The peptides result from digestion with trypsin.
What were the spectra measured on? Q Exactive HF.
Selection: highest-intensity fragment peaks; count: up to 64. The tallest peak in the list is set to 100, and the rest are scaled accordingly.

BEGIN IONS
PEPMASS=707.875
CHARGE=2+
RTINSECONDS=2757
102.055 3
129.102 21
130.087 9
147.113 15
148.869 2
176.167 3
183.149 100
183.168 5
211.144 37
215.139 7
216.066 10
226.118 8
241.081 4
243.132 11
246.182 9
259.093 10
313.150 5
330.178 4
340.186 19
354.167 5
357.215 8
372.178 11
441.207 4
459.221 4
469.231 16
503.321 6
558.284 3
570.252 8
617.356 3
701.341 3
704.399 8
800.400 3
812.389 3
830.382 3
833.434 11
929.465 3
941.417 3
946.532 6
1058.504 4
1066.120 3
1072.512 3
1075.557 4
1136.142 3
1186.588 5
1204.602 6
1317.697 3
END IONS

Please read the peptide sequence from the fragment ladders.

The uncharged mass of the precursor at m/z 707.875 (2+) is 1413.735 Da.

y ions in order from the C-terminus, measured from water plus a proton (19.018):
y1 147.113: +128.095 = K
y2 246.182: +99.069 = V
y4 503.321: +257.139 = tentatively E + K, or R + T, order unknown
y5 617.356: +114.035 = N
y6 704.399: +87.043 = S
y7 833.434: +129.035 = E
y8 946.532: +113.098 = L/I
y9 1075.557: +129.025 = E
y10 1204.602: +129.045 = E
y11 1317.697: +113.095 = L/I
Step from the final y ion to the whole peptide (MH+): 97.05 = P

b series, read from the N-terminus, starting from a proton (1.007):
b2 211.144: +210.137 = tentatively L/I + P, order unknown
b3 340.186: +129.042 = E
b4 469.231: +129.045 = E

These singly charged ions give only part of the sequence: PLEELESN<257.139>VK. Mass does not tell L from I, so L stands for either.

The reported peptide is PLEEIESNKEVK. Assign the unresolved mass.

257.139 = KE (calculated 257.138)
The whole peptide comes to 1413.735 Da, against 1413.735 measured.

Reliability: almost certain, 99%
Peaks accounted for: 102.055: imm(E) | 129.102: y1-H2O | 130.087: y1-NH3 | 147.113: y1 | 183.149: a2 | 211.144: b2 | 215.139: LE-CO internal | 241.081: EE-H2O internal | 243.132: LE internal | 246.182: y2 | 259.093: EE internal | 330.178: SNK internal | 340.186: b3 | 354.167: LEE-H2O internal | 357.215: y3-H2O | 372.178: LEE internal | 459.221: ESNK internal | 469.231: b4 | 503.321: y4 | 617.356: y5 | 704.399: y6 | 833.434: y7 | 946.532: y8 | 1075.557: y9 | 1186.588: y10-H2O | 1204.602: y10 | 1317.697: y11